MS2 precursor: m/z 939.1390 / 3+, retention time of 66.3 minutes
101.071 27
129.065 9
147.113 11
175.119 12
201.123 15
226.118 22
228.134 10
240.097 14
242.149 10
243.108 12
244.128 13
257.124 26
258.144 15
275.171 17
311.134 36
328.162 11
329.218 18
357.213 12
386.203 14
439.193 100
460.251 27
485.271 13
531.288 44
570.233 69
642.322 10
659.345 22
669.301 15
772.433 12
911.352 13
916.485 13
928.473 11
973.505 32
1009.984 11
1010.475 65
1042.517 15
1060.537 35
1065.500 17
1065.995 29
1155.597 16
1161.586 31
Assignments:
147.113	y1 +K
275.171	y2 +Q
460.251	y4 +GQ
531.288	y5 +A
659.345	y6 +Q
772.433	y7 +L
916.485	y9 +GS
973.505	y10 +G
1060.537	y11 +S
1161.586	y12 +T
244.128	b3 +VSG
357.213	b4 +L
485.271	b5 +Q
928.473	b10
1042.517	b11 +N
1155.597	b12 +I
258.144	y2-NH3
386.203	y3-NH3
642.322	y6-NH3
226.118	b3-H2O
329.218	a4
129.065	AG internal
201.123	SL internal
228.134	LN internal
242.149	LQ internal
243.108	QN internal
257.124	QQ internal
101.071	imm Q
Best match: VSGLQGSDALNIQQNQTSGGSLQAGQQK via the M+1 peak
Estimated probability: 90%
Other possibilities: none in contention
Modified residues: none; Theoretical neutral mass: 2813.3904 Da; Protein's organism: Homo sapiens; Order taken from the database: V1-G3, G6-L10, Q13-Q16, G20-S21, G25-Q26

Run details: Species sampled: Homo sapiens. Digestion enzyme: trypsin. The method of fragmentation was HCD.